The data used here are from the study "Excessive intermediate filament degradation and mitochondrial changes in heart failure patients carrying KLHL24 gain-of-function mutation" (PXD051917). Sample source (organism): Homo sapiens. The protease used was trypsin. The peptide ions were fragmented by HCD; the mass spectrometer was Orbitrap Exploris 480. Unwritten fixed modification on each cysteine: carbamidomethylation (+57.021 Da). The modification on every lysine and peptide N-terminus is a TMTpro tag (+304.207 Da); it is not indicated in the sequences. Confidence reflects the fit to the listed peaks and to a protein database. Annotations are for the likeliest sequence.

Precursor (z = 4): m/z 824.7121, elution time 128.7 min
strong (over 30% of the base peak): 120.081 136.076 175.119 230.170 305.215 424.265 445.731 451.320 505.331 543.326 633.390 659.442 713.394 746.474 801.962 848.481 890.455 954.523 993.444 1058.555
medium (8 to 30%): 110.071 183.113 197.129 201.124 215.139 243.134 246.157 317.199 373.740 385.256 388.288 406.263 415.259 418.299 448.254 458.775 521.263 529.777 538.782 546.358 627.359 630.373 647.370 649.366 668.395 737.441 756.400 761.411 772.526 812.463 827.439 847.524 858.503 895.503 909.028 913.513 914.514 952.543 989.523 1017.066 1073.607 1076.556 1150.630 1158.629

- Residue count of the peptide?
  24 residues.

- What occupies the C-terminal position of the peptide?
  The residue is arginine (R).

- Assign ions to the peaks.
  {"y1 +R": 175.119, "y3 +PI": 385.256, "y5 +NQ": 627.359, "y6 +E": 756.400, "y7 +A": 827.439, "y8++ +K": 630.373, "y10++ +TL": 737.441, "y11++ +E": 801.962, "y12++ +L": 858.503, "y13++ +T": 909.028, "y14++ +S": 952.543, "y15++ +E": 1017.066, "y16++ +L": 1073.607, "b1 +T": 406.263, "b2 +V": 505.331, "b3 +Q": 633.390, "b4 +L": 746.474, "b5 +T": 847.524, "b8 +SSE": 1150.630, "whole tag": 305.215}

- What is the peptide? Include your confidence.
  TVQLTSSELESTLETLKAENQPIR
Reliability: confident
Could also be: none
Likely interfering peptide: GLAILSETEFLSCANDASIR, charge 3, m/z 824.43; its peaks: b3 546.358, b4 659.442, b5 772.526, y9 993.444